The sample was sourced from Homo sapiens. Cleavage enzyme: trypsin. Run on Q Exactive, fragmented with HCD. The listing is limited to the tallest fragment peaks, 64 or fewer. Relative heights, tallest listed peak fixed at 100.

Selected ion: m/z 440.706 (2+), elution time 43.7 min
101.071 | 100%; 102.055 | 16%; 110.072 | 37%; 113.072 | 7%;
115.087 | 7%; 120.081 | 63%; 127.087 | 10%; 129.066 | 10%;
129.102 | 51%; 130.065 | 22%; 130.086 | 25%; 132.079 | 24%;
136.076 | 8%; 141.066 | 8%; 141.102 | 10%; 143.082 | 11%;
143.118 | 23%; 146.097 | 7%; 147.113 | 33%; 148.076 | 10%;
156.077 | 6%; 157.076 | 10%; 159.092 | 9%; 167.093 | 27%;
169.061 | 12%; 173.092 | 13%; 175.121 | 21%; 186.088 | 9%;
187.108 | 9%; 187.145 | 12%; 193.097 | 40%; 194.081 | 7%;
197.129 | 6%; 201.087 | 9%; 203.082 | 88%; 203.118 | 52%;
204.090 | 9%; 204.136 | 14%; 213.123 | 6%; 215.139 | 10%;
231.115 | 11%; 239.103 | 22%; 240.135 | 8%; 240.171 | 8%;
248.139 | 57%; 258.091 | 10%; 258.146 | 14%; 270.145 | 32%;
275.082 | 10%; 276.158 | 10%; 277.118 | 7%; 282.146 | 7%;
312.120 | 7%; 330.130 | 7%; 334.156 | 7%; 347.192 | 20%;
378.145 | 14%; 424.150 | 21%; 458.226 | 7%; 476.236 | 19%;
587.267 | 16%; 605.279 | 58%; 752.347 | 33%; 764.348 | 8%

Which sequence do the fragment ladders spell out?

The 2+ precursor at m/z 440.706 corresponds to a neutral mass of 879.397 Da.

Reading the y ions from the C-terminus, with water plus a proton (19.018) as the start:
y1 147.113: +128.095 = K
y2 276.158: +129.045 = E
y3 347.192: +71.034 = A
y4 476.236: +129.044 = E
y5 605.279: +129.043 = E
y6 752.347: +147.068 = F
Taking the last y ion from MH+ leaves 128.06 = A with the terminal +57.02

The peptide matched here is [Carbamidomethyl]-AFEEAEK; its mass is calculated as 879.397 Da.

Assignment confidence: strong, 90%
Explained peaks:
  101.071 a1
  120.081 imm. F
  605.279 y5
  248.139 a2
  129.102 y1-H2O
  752.347 y6
  147.113 y1
  130.086 y1-NH3
  347.192 y3
  476.236 y4
  102.055 imm. E
  587.267 y5-H2O
  258.146 y2-H2O
  129.066 b1
  276.158 y2
  330.130 int(EEA)
  312.120 int(EEA-H2O)
  458.226 y4-H2O